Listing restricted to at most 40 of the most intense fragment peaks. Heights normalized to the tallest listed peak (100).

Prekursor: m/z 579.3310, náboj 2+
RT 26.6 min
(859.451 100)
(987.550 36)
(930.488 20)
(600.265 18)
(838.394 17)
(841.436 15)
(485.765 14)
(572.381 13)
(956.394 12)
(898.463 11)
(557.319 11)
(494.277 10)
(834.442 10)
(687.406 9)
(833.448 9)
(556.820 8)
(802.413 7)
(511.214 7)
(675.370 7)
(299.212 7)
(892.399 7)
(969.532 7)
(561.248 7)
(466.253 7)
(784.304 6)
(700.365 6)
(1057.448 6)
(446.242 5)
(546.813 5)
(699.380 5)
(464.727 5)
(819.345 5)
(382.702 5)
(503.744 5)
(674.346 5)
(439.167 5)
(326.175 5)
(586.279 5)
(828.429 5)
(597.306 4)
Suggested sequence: [Carbamidomethyl]-LKGDDLQAIK
Probability: 80%
Competing matches: none close
Fragment annotation:
(859.451 100) = y8
(987.550 36) = y9
(930.488 20) = unknown
(600.265 18) = unknown
(838.394 17) = unknown
(841.436 15) = y8-H2O
(485.765 14) = y9-NH3++
(572.381 13) = y5
(956.394 12) = unknown
(898.463 11) = b8
(557.319 11) = unknown
(494.277 10) = y9++
(834.442 10) = unknown
(687.406 9) = y6
(833.448 9) = unknown
(556.820 8) = unknown
(802.413 7) = unknown
(511.214 7) = unknown
(675.370 7) = unknown
(299.212 7) = b2
(892.399 7) = unknown
(969.532 7) = y9-H2O
(561.248 7) = unknown
(466.253 7) = unknown
(784.304 6) = unknown
(700.365 6) = unknown
(1057.448 6) = unknown
(446.242 5) = unknown
(546.813 5) = unknown
(699.380 5) = b6
(464.727 5) = unknown
(819.345 5) = unknown
(382.702 5) = unknown
(503.744 5) = unknown
(674.346 5) = unknown
(439.167 5) = unknown
(326.175 5) = unknown
(586.279 5) = b5
(828.429 5) = unknown
(597.306 4) = unknown

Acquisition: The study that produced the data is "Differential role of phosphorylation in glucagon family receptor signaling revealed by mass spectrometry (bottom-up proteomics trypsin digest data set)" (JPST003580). The biological material was derived from Homo sapiens. Digestion of the proteins employed trypsin.